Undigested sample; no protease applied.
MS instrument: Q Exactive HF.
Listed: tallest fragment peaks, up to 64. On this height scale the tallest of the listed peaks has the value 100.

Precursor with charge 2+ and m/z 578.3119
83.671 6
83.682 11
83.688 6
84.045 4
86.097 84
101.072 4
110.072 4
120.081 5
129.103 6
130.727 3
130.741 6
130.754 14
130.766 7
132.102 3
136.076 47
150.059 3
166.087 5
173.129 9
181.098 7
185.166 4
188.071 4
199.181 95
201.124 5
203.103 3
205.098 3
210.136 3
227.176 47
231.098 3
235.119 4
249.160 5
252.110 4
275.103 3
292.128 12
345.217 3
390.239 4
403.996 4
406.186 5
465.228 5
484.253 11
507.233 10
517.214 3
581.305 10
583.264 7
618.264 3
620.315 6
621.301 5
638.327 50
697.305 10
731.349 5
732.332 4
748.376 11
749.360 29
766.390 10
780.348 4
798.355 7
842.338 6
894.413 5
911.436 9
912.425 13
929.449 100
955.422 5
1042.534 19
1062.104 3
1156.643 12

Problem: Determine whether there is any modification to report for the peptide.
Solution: Modifications to report: none.

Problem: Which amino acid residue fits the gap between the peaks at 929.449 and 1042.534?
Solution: Difference 113.085, in line with leucine or isoleucine (L/I) (residue mass 113.084).

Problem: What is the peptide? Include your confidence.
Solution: LLYQGPHNTL
Match confidence: 0.99

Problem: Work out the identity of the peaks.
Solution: 132.10 is y1 | 484.25 is y4 | 581.31 is y5 | 638.33 is y6 | 766.39 is y7 | 929.45 is y8 | 465.23 is y8 2+ | 1042.53 is y9 | 227.18 is b2 | 390.24 is b3 | 620.32 is y6-H2O | 621.30 is y6-NH3 | 748.38 is y7-H2O | 749.36 is y7-NH3 | 911.44 is y8-H2O | 912.43 is y8-NH3 | 199.18 is a2 | 235.12 is int PH | 252.11 is int HN | 292.13 is int YQ | 406.19 is int GPHN | 84.05 is immonium Q-NH3 | 86.10 is immonium L/I | 101.07 is immonium Q | 110.07 is immonium H | 136.08 is immonium Y